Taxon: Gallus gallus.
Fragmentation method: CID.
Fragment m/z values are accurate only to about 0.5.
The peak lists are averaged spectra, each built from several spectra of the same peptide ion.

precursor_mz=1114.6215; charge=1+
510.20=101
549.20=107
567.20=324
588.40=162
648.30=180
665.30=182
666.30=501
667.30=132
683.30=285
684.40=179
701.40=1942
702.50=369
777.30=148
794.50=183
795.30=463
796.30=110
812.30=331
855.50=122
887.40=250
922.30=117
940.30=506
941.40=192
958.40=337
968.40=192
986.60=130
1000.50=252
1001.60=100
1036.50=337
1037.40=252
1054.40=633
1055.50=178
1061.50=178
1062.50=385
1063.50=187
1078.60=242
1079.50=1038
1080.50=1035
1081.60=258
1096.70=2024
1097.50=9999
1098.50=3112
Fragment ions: 701.40 is y6, 887.40 is y8, 1000.50 is y9, 1097.50 is p-NH3, 702.50 is y6 iso1, 1001.60 is y9 iso1
Candidate: NIGELGVEKR, 99%
Formula: C47H83N15O16
Cleavages seen: 3 of 9
Source protein: Vitellogenin-2 (VTG2, P02845)
Residues the ladder does not order: G3-E4, L5-R10